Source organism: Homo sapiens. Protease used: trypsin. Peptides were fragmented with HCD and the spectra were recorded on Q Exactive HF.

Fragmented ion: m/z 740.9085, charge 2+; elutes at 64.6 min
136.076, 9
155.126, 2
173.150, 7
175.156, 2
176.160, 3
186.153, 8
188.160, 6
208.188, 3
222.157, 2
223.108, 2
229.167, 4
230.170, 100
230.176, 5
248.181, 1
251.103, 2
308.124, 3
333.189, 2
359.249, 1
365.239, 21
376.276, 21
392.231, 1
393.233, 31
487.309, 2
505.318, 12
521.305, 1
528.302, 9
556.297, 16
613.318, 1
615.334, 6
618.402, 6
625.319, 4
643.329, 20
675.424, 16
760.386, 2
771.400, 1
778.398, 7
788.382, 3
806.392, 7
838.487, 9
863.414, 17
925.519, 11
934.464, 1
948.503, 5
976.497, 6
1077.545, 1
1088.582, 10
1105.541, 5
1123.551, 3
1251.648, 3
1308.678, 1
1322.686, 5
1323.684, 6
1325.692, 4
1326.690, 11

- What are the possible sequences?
  [TMT6plex]-YYSYGLEK[TMT6plex] (confidence 99%)

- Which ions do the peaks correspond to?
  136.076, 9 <immonium Y>
155.126, 2 <n/a>
173.150, 7 <n/a>
175.156, 2 <n/a>
176.160, 3 <n/a>
186.153, 8 <n/a>
188.160, 6 <n/a>
208.188, 3 <n/a>
222.157, 2 <n/a>
223.108, 2 <int(YS-CO)>
229.167, 4 <n/a>
230.170, 100 <whole tag>
230.176, 5 <n/a>
248.181, 1 <n/a>
251.103, 2 <int(YS)>
308.124, 3 <int(SYG)>
333.189, 2 <n/a>
359.249, 1 <y1-NH3>
365.239, 21 <a1>
376.276, 21 <y1>
392.231, 1 <n/a>
393.233, 31 <b1>
487.309, 2 <y2-H2O>
505.318, 12 <y2>
521.305, 1 <n/a>
528.302, 9 <a2>
556.297, 16 <b2>
613.318, 1 <n/a>
615.334, 6 <a3>
618.402, 6 <y3>
625.319, 4 <b3-H2O>
643.329, 20 <b3>
675.424, 16 <y4>
760.386, 2 <n/a>
771.400, 1 <n/a>
778.398, 7 <a4>
788.382, 3 <b4-H2O>
806.392, 7 <b4>
838.487, 9 <y5>
863.414, 17 <b5>
925.519, 11 <y6>
934.464, 1 <n/a>
948.503, 5 <a6>
976.497, 6 <b6>
1077.545, 1 <a7>
1088.582, 10 <y7>
1105.541, 5 <b7>
1123.551, 3 <n/a>
1251.648, 3 <n/a>
1308.678, 1 <n/a>
1322.686, 5 <n/a>
1323.684, 6 <n/a>
1325.692, 4 <n/a>
1326.690, 11 <n/a>